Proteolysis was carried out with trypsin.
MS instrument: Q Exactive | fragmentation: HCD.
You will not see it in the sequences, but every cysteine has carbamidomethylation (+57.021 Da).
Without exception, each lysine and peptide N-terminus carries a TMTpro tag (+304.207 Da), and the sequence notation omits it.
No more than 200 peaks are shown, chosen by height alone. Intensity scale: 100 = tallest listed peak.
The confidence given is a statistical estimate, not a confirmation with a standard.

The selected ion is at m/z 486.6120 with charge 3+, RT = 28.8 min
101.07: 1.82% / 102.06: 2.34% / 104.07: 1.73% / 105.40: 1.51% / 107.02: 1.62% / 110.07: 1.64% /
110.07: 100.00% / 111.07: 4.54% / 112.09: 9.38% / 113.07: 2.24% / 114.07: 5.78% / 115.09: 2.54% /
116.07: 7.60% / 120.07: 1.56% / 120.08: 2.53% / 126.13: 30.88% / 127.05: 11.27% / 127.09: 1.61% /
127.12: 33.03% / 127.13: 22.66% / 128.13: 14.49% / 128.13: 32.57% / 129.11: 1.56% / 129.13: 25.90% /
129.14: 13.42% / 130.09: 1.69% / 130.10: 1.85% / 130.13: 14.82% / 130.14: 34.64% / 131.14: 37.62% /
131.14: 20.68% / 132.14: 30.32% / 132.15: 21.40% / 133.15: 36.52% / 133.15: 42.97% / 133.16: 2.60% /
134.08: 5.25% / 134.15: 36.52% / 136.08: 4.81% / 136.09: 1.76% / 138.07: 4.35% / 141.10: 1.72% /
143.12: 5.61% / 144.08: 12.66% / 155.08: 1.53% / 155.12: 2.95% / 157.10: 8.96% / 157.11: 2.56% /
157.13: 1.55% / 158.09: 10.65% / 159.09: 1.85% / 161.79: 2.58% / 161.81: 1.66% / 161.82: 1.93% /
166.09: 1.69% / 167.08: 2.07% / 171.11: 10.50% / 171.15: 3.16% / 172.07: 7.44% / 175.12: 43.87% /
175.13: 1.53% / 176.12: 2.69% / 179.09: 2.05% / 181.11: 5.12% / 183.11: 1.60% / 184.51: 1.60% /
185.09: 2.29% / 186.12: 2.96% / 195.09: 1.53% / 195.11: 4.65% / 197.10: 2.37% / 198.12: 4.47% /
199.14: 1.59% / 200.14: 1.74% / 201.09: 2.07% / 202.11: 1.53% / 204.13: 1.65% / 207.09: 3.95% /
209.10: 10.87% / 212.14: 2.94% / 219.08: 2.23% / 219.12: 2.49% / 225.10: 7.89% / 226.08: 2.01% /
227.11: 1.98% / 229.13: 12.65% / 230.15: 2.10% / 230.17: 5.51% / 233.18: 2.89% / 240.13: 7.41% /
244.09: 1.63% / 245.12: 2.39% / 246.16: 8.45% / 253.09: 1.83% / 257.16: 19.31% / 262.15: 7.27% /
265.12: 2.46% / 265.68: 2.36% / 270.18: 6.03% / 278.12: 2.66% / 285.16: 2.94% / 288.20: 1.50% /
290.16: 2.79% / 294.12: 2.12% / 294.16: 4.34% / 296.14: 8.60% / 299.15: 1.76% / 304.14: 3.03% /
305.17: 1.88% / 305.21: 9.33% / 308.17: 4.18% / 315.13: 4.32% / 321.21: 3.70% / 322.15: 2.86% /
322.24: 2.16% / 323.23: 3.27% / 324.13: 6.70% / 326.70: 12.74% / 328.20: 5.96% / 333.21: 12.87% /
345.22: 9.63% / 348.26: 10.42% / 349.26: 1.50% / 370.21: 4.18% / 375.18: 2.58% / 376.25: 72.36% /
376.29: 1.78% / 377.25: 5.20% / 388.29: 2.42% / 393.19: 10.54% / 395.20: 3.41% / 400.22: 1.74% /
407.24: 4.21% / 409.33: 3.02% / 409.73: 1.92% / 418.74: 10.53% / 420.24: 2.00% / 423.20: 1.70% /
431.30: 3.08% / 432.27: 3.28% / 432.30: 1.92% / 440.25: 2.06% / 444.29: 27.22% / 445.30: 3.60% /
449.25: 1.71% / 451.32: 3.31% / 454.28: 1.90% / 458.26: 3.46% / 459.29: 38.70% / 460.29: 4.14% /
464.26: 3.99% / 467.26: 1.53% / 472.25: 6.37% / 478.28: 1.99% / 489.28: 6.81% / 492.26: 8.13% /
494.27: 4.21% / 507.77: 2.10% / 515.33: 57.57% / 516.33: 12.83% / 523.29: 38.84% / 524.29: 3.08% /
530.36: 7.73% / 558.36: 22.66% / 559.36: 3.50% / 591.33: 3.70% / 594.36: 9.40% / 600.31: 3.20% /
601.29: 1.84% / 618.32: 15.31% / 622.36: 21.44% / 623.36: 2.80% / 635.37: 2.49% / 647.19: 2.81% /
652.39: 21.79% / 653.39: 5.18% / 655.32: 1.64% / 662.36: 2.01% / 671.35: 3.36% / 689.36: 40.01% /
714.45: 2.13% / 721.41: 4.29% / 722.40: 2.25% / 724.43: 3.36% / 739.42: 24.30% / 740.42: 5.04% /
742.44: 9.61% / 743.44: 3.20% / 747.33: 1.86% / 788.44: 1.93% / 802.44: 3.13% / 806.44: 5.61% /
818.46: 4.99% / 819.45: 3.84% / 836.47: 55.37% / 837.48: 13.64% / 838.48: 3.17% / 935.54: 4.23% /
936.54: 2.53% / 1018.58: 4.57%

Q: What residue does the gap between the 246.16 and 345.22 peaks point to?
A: Here the gap is 99.06, a match for valine (V) with its residue mass of 99.07.

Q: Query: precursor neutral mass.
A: From (m/z − 1.00728) × 3 we get 1456.814 Da.

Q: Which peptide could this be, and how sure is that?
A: AM[Oxidation]VPSHAVVAR
Match confidence: confident

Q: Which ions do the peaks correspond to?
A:
imm H 110.07
b1 376.25
y5 515.33
y8 836.47
y1 175.12
reporter 133.15
b2 523.29
b2-CH4SO 459.29
reporter 131.14
reporter 133.15
reporter 134.15
reporter 130.14
reporter 127.12
reporter 128.13
reporter 126.13
reporter 132.14
y4 444.29
reporter 129.13
y7 739.42
reporter 127.13
b3-CH4SO 558.36
y6 652.39
b3 622.36
reporter 132.15
reporter 131.14
reporter 130.13
reporter 128.13
y8 isotope 837.48
reporter 129.14
y5 isotope 516.33
y6(2+) 326.70
y2-NH3 229.13
int HA 209.10
y1-NH3 158.09
int PSHA 393.19
y8(2+) 418.74
int AV 171.11
a1 348.26
y3 345.22
b5-CH4SO 742.44
a3 594.36
imm R-NH3 112.09
tag ion 305.21
int PS-CO 157.10
int SHA 296.14
y2 246.16
int PSHAV 492.26
int SH 225.10
b6(2+) 472.25
int AVV 270.18
y3-NH3 328.20
int AV-CO 143.12
b5 806.44
b1 isotope 377.25
y6 isotope 653.39
int HA-CO 181.11
y7 isotope 740.42
y8-H2O 818.46
y10-CH4SO 1018.58
imm H isotope 111.07
y7-H2O 721.41
y9 935.54
int HAVV 407.24
int HAV 308.17
y7(2+) 370.21
b2-CH4SO isotope 460.29
int SH-H2O 207.09
y8-NH3 819.45
int PSHAVV 591.33
y4 isotope 445.30
b3-CH4SO isotope 559.36
int SHAV 395.20
b5-CH4SO isotope 743.44
y8 2nd isotope 838.48
int VV-CO 171.15
b2 isotope 524.29
int PSH-H2O 304.14
int PSH 322.15
b3 isotope 623.36
y1 isotope 176.12
int SHA-H2O 278.12
reporter 133.16
y1-H2O 157.11
y9 isotope 936.54
y6-NH3 635.37
int SH-CO 197.10
int PS 185.09
y7-NH3 722.40
b7(2+) 507.77
int PS-H2O 167.08
b5-H2O 788.44
y8-H2O(2+) 409.73
int VV 199.14
imm R 129.11
a1 isotope 349.26

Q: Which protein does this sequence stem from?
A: Serotransferrin (TF, Q29443, Bos taurus), residues 267 to 277.

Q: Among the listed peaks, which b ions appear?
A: b1, b2, b3, b5, b6 and b7.